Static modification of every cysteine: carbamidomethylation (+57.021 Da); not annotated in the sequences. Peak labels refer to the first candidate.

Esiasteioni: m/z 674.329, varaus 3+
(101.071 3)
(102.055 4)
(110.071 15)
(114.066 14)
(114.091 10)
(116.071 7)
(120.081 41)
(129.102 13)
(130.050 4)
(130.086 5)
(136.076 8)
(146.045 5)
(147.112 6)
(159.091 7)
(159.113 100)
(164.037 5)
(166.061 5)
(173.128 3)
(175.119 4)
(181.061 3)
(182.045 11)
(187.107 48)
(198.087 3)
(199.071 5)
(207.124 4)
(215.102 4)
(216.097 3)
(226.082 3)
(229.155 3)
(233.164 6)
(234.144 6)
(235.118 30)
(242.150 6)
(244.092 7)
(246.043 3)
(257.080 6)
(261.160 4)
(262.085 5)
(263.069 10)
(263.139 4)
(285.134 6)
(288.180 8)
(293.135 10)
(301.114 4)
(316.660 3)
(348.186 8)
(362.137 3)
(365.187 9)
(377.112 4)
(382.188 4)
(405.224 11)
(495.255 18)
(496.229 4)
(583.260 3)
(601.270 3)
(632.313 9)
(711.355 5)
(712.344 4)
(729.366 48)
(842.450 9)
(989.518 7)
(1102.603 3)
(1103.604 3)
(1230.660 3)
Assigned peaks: E immonium (102.055), H immonium (110.071), F immonium (120.081), y1-H2O (129.102), y1-NH3 (130.086), y1 (147.112), a2 (159.113), b2 (187.107), int. PH-CO (207.124), int. VD (215.102), int. NE-CO (216.097), int. NE-H2O (226.082), int. LF-CO (233.164), y2 (234.144), int. PH (235.118), int. GAL (242.150), int. NE (244.092), int. LF (261.160), int. M(ox)N (262.085), int. DM(ox) (263.069), int. HF (285.134), int. NEG (301.114), y5++ (316.660), y3 (348.186), int. VDM(ox) (362.137), y6++ (365.187), int. DM(ox)N (377.112), int. PHF (382.188), y4 (495.255), int. PHFN (496.229), int. PHFNS (583.260), y5 (632.313), y6-H2O (711.355), y6-NH3 (712.344), y6 (729.366), y7 (842.450), y8 (989.518), y9 (1102.603), y9 13C (1103.604), y11 (1230.660)
Best hit: SVVDM(ox)NEGALFLPHFNSK
Confidence: very strong, 99%
Calculated monoisotopic mass: 2019.9724 Da; Share of listed intensity explained: 77%; Precursor neutral mass: 2019.965 Da

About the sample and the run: Proteins were proteolysed with trypsin.